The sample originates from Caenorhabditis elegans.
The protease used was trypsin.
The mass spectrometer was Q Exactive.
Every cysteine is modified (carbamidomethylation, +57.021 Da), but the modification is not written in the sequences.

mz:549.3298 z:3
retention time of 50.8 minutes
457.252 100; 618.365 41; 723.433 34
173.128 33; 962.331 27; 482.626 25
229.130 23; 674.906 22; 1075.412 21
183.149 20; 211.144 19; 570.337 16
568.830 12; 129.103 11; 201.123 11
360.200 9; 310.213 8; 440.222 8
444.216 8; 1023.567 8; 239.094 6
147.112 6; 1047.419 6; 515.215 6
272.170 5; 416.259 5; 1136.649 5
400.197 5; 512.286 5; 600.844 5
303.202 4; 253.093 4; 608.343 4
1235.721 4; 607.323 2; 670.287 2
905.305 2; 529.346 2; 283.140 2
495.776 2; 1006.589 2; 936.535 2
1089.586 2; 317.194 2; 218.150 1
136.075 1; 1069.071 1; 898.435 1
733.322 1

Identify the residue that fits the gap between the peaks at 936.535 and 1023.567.
The gap equals 87.032 and corresponds to serine (S), which has a residue mass of 87.032.

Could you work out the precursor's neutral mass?
That works out to 1644.968 Da: (m/z − 1.00728) × 3.

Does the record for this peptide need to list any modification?
The answer is no.

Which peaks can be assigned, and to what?
129.103 [y1-18], 147.112 [y1], 173.128 [a2], 201.123 [b2], 303.202 [y3], 310.213 [int VPL], 482.626 [y14^3], 512.286 [y10^2], 568.830 [y11^2], 618.365 [y12^2], 674.906 [y13^2], 723.433 [y14^2], 936.535 [y9], 1023.567 [y10], 1136.649 [y11], 1235.721 [y12]

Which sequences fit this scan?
{"TVPLVLSTARPAHGVK": "almost certain"}
Probably co-isolated: VYHDCDDGIIPGQR, 3+, precursor 548.92. Ions: 360.200 [y3], 400.197 [b3], 457.252 [y4], 570.337 [y5], 905.305 [b7], 962.331 [b8], 1075.412 [b9]